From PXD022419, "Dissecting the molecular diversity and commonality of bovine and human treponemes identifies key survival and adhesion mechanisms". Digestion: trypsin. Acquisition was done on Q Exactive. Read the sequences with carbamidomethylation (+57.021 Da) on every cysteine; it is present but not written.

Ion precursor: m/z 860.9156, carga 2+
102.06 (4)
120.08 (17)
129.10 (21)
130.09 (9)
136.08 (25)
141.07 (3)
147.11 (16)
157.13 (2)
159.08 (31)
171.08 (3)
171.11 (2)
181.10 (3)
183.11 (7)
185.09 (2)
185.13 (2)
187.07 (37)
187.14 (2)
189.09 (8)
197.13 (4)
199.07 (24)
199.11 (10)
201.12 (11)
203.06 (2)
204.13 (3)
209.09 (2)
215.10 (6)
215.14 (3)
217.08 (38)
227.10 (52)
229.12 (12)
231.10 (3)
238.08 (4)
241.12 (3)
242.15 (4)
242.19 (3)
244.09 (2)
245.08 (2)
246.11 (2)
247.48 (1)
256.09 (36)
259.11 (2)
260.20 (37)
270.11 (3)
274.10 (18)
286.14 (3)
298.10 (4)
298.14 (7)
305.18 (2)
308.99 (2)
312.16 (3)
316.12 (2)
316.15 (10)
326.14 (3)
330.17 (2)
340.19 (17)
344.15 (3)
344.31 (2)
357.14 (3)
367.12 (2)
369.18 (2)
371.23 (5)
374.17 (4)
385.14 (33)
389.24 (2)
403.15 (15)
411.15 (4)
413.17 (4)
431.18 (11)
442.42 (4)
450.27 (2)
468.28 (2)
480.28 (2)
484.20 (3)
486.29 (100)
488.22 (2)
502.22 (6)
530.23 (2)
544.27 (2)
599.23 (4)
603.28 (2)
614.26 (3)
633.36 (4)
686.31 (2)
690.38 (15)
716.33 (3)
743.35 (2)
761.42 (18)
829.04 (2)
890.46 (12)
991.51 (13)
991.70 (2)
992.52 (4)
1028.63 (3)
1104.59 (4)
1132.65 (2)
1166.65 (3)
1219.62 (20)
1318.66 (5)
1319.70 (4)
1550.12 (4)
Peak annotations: 147.11 (y1 +K) | 260.20 (y2 +I) | 389.24 (y3 +E) | 486.29 (y4 +P) | 633.36 (y5 +F) | 690.38 (y6 +G) | 761.42 (y7 +A) | 890.46 (y8 +E) | 991.51 (y9 +T) | 1104.59 (y10 +L) | 1219.62 (y11 +D) | 187.07 (b2 +DA) | 274.10 (b3 +S) | 403.15 (b4 +E) | 502.22 (b5 +V) | 129.10 (y1-18) | 130.09 (y1-17) | 242.19 (y2-18) | 371.23 (y3-18) | 468.28 (y4-18) | 256.09 (b3-18) | 385.14 (b4-18) | 484.20 (b5-18) | 599.23 (b6-18) | 159.08 (a2) | 246.11 (a3) | 187.14 (int. LT-28) | 189.09 (int. SE-28) | 197.13 (int. LT-18) | 199.07 (int. SE-18) | 199.11 (int. PE-28) | 201.12 (int. EV-28) | 209.09 (int. PE-18) | 215.10 (int. VD) | 215.14 (int. LT) | 217.08 (int. SE) | 227.10 (int. PE) | 229.12 (int. EV) | 231.10 (int. TE) | 298.14 (int. SEV-18) | 312.16 (int. DLT-18) | 316.15 (int. SEV) | 326.14 (int. EVD-18) | 330.17 (int. DLT) | 340.19 (int. PEI) | 344.15 (int. EVD) | 374.17 (int. FPE) | 431.18 (int. SEVD) | 102.06 (imm E) | 120.08 (imm F)
Candidate: DASEVDLTEAGFPEIK - high, 90%
Mods: none
Elemental formula: C75H117N17O29
Share of listed intensity explained: 82%
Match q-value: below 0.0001
Protein match: Uncharacterized protein (FUT82_16415, A0A0B7GZK3)